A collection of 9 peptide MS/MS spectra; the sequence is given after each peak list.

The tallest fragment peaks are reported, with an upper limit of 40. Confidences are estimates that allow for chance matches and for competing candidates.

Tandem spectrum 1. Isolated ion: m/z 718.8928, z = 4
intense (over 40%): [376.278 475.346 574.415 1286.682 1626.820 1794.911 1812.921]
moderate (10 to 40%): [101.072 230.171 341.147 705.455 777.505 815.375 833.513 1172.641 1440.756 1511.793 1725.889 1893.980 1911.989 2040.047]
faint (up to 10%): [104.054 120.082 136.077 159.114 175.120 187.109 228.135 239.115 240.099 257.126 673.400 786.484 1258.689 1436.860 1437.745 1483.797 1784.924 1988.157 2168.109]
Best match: (tmt)-SGYYDK(tmt)NPGADVSVQQMVVK(tmt)
Confidence: almost certain
Close rivals: -
Backbone bonds with an ion: 14 of 19 | From protein: sn-glycerol-3-phosphate-binding periplasmic protein UgpB (ugpB, Q0K995)
Explained peaks: {"y1": 376.278, "y2": 475.346, "y3": 574.415, "y4": 705.455, "y5": 833.513, "b5": 815.375, "b6": 1172.641, "b7": 1286.682, "b9": 1440.756, "b10": 1511.793, "b11": 1626.820, "b12": 1725.889, "b13": 1812.921, "b14": 1911.989, "b15": 2040.047, "b16": 2168.109, "b13-H2O": 1794.911, "b14-H2O": 1893.980, "a7": 1258.689, "a10": 1483.797, "a13": 1784.924, "internal VS-CO": 159.114, "internal VS": 187.109, "internal VQ": 228.135, "internal QQ": 257.126, "internal PGAD": 341.147, "imm. Q": 101.072, "imm. M": 104.054, "imm. Y": 136.077, "tag ion": 230.171}

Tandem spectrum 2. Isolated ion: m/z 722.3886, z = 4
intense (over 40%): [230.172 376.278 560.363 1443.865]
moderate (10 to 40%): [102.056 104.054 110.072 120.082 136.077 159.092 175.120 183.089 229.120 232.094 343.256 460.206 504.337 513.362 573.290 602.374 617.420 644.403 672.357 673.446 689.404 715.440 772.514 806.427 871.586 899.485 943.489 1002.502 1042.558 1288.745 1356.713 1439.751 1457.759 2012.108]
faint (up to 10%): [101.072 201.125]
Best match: (tmt)-DGSAVFHVGSLGTPEDGEATLIQK(tmt)
Confidence: highly likely
Close rivals: -
Backbone bonds with an ion: 8 of 23 | From protein: 3'-5' exonuclease (H16_A2372, Q0K954)
Explained peaks: {"y1": 376.278, "y2": 504.337, "y3": 617.420, "b6": 806.427, "b7": 943.489, "b8": 1042.558, "b12": 1356.713, "b13": 1457.759, "b13-H2O": 1439.751, "imm. Q": 101.072, "imm. E": 102.056, "imm. H": 110.072, "imm. F": 120.082, "tag ion": 230.172}

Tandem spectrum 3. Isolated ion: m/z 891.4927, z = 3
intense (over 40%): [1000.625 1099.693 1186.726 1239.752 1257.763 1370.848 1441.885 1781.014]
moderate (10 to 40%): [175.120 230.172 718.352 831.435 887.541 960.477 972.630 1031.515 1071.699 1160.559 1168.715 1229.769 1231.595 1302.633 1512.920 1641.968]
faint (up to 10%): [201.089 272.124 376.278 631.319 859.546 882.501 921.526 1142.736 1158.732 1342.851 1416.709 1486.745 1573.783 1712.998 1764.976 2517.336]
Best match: (tmt)-NK(tmt)GELVSAIAAEAELSNAAAER
Confidence: almost certain
Close rivals: -
Backbone bonds with an ion: 14 of 21 | From protein: DNA-binding protein HU family (hupB3, Q0K1U9)
Explained peaks: {"y1": 175.120, "y6": 631.319, "y7": 718.352, "y8": 831.435, "y9": 960.477, "y10": 1031.515, "y11": 1160.559, "y12": 1231.595, "y13": 1302.633, "y15": 1486.745, "y16": 1573.783, "b4": 887.541, "b5": 1000.625, "b6": 1099.693, "b7": 1186.726, "b8": 1257.763, "b9": 1370.848, "b10": 1441.885, "b11": 1512.920, "b12": 1641.968, "b13": 1712.998, "b14²⁺": 921.526, "b7-H2O": 1168.715, "b8-H2O": 1239.752, "a4": 859.546, "a5": 972.630, "a6": 1071.699, "a7": 1158.732, "a8": 1229.769, "a9": 1342.851, "internal AE": 201.089, "internal AAE": 272.124, "tag ion": 230.172}

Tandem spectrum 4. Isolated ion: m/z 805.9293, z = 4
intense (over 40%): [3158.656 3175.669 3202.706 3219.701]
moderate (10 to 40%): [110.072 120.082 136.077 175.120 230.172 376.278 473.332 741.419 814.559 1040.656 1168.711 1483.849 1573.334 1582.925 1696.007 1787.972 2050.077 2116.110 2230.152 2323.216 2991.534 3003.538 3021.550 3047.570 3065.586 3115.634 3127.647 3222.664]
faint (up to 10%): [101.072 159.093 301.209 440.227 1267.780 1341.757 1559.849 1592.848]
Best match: (tmt)-LAMGVGALRQDAFLDAAADNHLAYMK(tmt)
Confidence: highly likely
Close rivals: -
Backbone bonds with an ion: 7 of 25
Explained peaks: {"y1": 376.278, "y4": 741.419, "b11": 1341.757, "b13": 1559.849, "b15": 1787.972, "b19": 2116.110, "b20": 2230.152, "imm. Q": 101.072, "imm. H": 110.072, "imm. F": 120.082, "imm. Y": 136.077, "tag ion": 230.172}

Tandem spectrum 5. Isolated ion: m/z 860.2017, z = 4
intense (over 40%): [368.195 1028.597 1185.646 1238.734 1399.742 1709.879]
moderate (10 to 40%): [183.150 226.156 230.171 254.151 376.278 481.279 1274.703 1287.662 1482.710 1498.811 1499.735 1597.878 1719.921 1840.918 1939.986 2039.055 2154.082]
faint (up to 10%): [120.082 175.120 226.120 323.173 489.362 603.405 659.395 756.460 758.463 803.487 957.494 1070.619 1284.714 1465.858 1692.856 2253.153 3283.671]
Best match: (tmt)-IRQEVSAGDVDVVMPIPDSSRPAAMQVANR
Confidence: highly likely
Close rivals: -
Backbone bonds with an ion: 12 of 29 | From protein: Amidophosphoribosyltransferase (purF, Q0K8I2)
Explained peaks: {"y1": 175.120, "y9": 957.494, "y12": 1287.662, "y14": 1499.735, "y16": 1709.879, "y17": 1840.918, "y18": 1939.986, "y19": 2039.055, "y20": 2154.082, "y21": 2253.153, "b4": 756.460, "b8": 1070.619, "b9": 1185.646, "b10": 1284.714, "b11": 1399.742, "b12": 1498.811, "b13": 1597.878, "y14-NH3": 1482.710, "y16-NH3": 1692.856, "tag ion": 230.171}

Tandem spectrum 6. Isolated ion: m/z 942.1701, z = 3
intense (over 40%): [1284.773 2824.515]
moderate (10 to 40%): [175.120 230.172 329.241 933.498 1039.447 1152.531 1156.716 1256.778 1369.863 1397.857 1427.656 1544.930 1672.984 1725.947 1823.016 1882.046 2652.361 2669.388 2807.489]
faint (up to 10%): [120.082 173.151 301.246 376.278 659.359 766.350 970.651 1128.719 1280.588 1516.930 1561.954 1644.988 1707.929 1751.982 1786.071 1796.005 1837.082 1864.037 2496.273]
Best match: (tmt)-VANVK(tmt)GEQIFQIGSESFNNER
Confidence: almost certain
Close rivals: -
Backbone bonds with an ion: 10 of 20 | From protein: Asparaginase (ansA, Q0KAG0)
Explained peaks: {"y1": 175.120, "y6": 766.350, "y9": 1039.447, "y10": 1152.531, "y11": 1280.588, "y12": 1427.656, "y20": 2496.273, "b1": 329.241, "b5": 970.651, "b7": 1156.716, "b8": 1284.773, "b9": 1397.857, "b10": 1544.930, "b11": 1672.984, "b12": 1786.071, "a1": 301.246, "a7": 1128.719, "a8": 1256.778, "a9": 1369.863, "a10": 1516.930, "a11": 1644.988, "precursor": 2824.515, "imm. F": 120.082, "tag ion": 230.172}

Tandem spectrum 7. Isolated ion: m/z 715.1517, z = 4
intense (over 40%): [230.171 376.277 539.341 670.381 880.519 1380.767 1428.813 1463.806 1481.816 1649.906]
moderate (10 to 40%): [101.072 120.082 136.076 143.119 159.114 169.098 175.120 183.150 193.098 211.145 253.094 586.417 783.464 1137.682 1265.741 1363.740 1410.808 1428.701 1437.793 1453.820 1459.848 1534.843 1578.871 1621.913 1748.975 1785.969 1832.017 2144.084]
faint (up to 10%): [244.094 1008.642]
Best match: (tmt)-K(tmt)LGHNEQDTPAVTQPLMYK(tmt)
Confidence: almost certain
Close rivals: -
Backbone bonds with an ion: 13 of 18 | From protein: 2-oxoglutarate dehydrogenase E1 component (odhA, Q59106)
Explained peaks: {"y1": 376.277, "y2": 539.341, "y3": 670.381, "y4": 783.464, "y5": 880.519, "b5": 1008.642, "b6": 1137.682, "b7": 1265.741, "b8": 1380.767, "b9": 1481.816, "b10": 1578.871, "b11": 1649.906, "b12": 1748.975, "b8-NH3": 1363.740, "b9-H2O": 1463.806, "b13-H2O": 1832.017, "a9": 1453.820, "a11": 1621.913, "internal PA": 169.098, "internal PL-CO": 183.150, "internal PL": 211.145, "internal NE": 244.094, "imm. Q": 101.072, "imm. Y": 136.076, "tag ion": 230.171}

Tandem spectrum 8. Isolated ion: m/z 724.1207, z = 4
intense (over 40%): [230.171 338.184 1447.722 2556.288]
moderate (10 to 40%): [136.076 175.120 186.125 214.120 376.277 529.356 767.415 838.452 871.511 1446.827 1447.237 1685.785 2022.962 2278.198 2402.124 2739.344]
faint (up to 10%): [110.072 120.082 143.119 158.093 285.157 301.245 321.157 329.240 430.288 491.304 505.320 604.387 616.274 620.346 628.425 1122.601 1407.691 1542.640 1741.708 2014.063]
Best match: (tmt)-VTVVQDGERK(tmt)TMSIC(cam)DYDYR
Confidence: highly likely
Close rivals: -
Backbone bonds with an ion: 8 of 19 | From protein: ATP-dependent Clp protease ATP-binding subunit (clpC2, Q0K1F3)
Explained peaks: {"y1": 175.120, "y2": 338.184, "y4": 616.274, "y14": 2022.962, "b1": 329.240, "b2": 430.288, "b3": 529.356, "b4": 628.425, "b6": 871.511, "b16": 2278.198, "b18": 2556.288, "y1-NH3": 158.093, "y2-NH3": 321.157, "a1": 301.245, "precursor²⁺": 1447.237, "imm. Y": 136.076, "tag ion": 230.171}

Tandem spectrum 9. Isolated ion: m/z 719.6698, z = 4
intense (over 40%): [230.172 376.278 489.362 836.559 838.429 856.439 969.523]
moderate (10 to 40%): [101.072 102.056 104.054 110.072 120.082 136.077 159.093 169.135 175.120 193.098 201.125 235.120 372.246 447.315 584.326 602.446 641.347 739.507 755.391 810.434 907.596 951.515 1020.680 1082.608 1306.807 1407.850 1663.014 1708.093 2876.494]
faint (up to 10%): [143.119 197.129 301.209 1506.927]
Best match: (tmt)-AAPDGNTLLMGVVTSQAIAPHLLK(tmt)
Confidence: almost certain
Close rivals: -
Backbone bonds with an ion: 19 of 23 | From protein: Probable extra-cytoplasmic solute receptor (H16_B0215, Q0K4Q8)
Explained peaks: {"y1": 376.278, "y2": 489.362, "y3": 602.446, "y4": 739.507, "y5": 836.559, "y6": 907.596, "y7": 1020.680, "y10": 1306.807, "y11": 1407.850, "y12": 1506.927, "y14": 1663.014, "b1": 301.209, "b2": 372.246, "b4": 584.326, "b5": 641.347, "b6": 755.391, "b7": 856.439, "b8": 969.523, "b9": 1082.608, "b7-H2O": 838.429, "b8-H2O": 951.515, "internal VT": 201.125, "internal PH": 235.120, "imm. Q": 101.072, "imm. M": 104.054, "imm. H": 110.072, "tag ion": 230.172}

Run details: The origin of the sample is Cupriavidus necator H16. The sample was digested using trypsin. The spectra were recorded on Q Exactive. Peaks come from MaxQuant's processed lists, in which most multiply charged fragments are given as 1+.